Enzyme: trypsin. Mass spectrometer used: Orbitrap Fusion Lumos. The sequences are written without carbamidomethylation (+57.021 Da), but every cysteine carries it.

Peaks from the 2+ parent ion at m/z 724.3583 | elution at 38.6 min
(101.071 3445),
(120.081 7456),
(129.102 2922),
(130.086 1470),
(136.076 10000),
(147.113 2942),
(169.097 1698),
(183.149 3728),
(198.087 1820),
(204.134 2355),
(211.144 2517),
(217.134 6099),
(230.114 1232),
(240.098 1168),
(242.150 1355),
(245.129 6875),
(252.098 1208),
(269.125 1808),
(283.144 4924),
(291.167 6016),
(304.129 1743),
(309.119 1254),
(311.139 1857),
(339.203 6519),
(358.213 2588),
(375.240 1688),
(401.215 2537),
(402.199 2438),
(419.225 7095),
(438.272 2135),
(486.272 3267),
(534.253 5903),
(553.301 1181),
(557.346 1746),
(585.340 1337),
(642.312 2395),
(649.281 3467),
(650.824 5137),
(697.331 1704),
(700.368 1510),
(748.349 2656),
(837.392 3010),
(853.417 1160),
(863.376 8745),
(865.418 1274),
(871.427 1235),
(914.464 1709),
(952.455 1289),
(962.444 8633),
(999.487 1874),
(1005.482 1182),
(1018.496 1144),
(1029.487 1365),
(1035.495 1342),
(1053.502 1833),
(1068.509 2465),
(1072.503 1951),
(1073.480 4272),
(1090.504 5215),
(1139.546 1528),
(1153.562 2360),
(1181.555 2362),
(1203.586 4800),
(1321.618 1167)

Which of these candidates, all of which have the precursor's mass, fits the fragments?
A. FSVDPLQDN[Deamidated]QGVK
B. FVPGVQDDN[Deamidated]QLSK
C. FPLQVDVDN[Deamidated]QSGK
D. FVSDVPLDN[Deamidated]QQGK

Choice C, FPLQVDVDN[Deamidated]QSGK. b and y ions matched: 2 for A, 3 for B, 19 for C and 4 for D.

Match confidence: firm, 99%
Marked peaks:
147.113	y1
204.134	y2
291.167	y3
419.225	y4
534.253	y5
649.281	y6
748.349	y7
863.376	y8
962.444	y9
1090.504	y10
1203.586	y11
650.824	y12 2+
245.129	b2
358.213	b3
486.272	b4
585.340	b5
700.368	b6
914.464	b8
1029.487	b9
129.102	y1-H2O
130.086	y1-NH3
401.215	y4-H2O
402.199	y4-NH3
1073.480	y10-NH3
642.312	y12-NH3 2+
1139.546	b10-H2O
217.134	a2
557.346	a5
183.149	internal PL-CO
211.144	internal PL
242.150	internal LQ
339.203	internal PLQ
438.272	internal PLQV
553.301	internal PLQVD
101.071	imm. Q
120.081	imm. F